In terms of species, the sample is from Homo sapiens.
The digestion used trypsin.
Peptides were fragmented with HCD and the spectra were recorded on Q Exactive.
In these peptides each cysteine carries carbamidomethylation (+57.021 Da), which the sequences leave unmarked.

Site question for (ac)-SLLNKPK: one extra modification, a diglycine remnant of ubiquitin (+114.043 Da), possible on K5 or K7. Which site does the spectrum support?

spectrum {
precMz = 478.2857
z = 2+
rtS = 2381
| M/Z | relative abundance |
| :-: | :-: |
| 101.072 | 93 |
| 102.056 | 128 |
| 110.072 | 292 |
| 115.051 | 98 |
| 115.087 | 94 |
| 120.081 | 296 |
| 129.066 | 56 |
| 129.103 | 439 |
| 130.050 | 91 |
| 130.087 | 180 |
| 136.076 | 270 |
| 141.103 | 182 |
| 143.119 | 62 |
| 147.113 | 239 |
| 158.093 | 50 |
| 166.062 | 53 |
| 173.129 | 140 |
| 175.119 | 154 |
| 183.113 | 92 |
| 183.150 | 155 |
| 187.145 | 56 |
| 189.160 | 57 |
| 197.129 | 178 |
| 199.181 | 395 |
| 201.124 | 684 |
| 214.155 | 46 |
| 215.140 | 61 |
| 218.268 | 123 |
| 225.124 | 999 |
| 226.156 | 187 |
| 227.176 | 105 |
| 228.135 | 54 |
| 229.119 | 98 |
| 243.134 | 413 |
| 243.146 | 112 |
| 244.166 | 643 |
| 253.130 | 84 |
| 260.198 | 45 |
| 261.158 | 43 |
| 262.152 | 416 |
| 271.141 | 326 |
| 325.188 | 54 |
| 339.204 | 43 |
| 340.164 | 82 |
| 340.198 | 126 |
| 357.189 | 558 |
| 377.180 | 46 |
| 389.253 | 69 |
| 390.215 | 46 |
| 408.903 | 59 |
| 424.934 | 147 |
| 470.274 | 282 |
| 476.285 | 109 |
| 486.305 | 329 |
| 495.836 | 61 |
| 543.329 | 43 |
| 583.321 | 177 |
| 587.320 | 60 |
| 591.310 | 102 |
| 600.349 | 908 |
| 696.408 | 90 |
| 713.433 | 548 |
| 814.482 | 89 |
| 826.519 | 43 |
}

The site is K5, that is, (ac)-SLLNK(gg)PK. With the modification on K5 there is a fit to y_1+ at 147.113 and y_2+ at 244.166; with it on K7 there is not.

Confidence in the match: 90%
What each peak is:
ion	m/z
a_1+	102.056
y_1-H2O+	129.103
b_1+	130.050
y_1-NH3+	130.087
y_1+	147.113
a_2+	215.140
b_2-H2O+	225.124
y_2-H2O+	226.156
b_2+	243.134
y_2+	244.166
internal LNK(gg)	470.274
y_3+	486.305
y_4-NH3+	583.321
y_4+	600.349
y_5-NH3+	696.408
y_5+	713.433
y_6+	826.519